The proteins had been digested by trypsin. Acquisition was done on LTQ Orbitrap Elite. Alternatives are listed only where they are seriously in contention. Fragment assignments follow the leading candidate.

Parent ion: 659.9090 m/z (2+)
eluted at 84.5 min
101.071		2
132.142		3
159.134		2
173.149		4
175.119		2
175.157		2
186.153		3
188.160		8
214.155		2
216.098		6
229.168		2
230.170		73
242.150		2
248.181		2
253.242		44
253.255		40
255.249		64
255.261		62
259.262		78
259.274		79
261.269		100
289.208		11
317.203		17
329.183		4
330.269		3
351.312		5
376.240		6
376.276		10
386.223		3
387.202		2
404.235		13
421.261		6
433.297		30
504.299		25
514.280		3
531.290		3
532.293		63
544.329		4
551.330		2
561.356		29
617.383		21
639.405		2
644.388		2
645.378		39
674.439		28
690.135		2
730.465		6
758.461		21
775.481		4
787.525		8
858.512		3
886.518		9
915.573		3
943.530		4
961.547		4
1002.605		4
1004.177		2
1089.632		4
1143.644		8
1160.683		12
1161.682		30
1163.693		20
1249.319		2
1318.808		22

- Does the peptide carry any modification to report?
  Yep: a TMT 6/10/11-plex tag on the N-terminus and a TMT 6/10/11-plex tag on K8.

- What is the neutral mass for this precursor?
  Take the m/z, subtract 1.00728, multiply what remains by 2, and you get 1317.803 Da.

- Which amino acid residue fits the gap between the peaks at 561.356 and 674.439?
  Peak-to-peak difference 113.083; matches leucine or isoleucine (L/I), residue mass 113.084.

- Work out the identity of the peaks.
  230.170 cleaved tag; 532.293 b3; 645.378 b4; 433.297 y2; 561.356 y3; 674.439 y4; 504.299 a3; 1318.808 prec; 758.461 b5; 617.383 a4; 317.203 b1; 404.235 b2; 289.208 a1; 376.276 y1; 886.518 b6; 787.525 y5; 730.465 a5; 376.240 a2; 544.329 y3-NH3; 329.183 int SQI; 514.280 b3-H2O; 386.223 b2-H2O; 101.071 imm(Q)

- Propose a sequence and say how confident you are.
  {"(tmt)-SSQILQGK(tmt)": "firm"}

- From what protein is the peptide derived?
  Acyclic terpene utilisation N-terminal domain-containing protein (MGAL_10B047402, A0A8B6HD83), residues 31 to 38.

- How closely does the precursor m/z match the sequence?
  By calculation the m/z is 659.9084, which means an error of +0.9 ppm.

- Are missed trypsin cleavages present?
  None were missed.